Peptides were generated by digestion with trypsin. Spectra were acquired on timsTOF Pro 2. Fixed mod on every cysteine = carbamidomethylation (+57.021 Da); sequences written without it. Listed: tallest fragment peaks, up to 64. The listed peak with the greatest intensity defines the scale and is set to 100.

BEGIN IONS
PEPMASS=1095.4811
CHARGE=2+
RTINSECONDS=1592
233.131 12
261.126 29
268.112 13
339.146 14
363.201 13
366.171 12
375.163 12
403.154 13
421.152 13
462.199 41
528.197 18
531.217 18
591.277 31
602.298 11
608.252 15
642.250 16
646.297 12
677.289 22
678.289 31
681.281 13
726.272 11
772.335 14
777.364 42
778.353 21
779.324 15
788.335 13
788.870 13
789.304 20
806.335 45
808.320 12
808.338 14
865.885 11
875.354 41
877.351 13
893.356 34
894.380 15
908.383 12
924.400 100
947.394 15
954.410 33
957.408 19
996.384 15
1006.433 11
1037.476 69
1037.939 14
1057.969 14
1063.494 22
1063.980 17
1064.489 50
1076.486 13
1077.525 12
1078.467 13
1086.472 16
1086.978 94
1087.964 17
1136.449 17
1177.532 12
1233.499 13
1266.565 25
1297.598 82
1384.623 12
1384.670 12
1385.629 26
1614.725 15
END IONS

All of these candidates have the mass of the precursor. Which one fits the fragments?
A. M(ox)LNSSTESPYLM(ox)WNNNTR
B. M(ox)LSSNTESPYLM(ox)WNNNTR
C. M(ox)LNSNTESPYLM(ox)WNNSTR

C, namely M(ox)LNSNTESPYLM(ox)WNNSTR.

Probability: 99%
Peak annotations: 363.201 y3 | 591.277 y5 | 777.364 y6 | 924.400 y7 | 1037.476 y8 | 1297.598 y10 | 1384.623 y11 | 1614.725 y13 | 261.126 b2 | 375.163 b3 | 462.199 b4 | 677.289 b6 | 806.335 b7 | 893.356 b8 | 1266.565 b11 | 788.335 b7-H2O | 789.304 b7-NH3 | 875.354 b8-H2O | 1136.449 b10-NH3 | 233.131 a2 | 1086.472 prec-H2O²⁺ | 1086.978 prec-NH3²⁺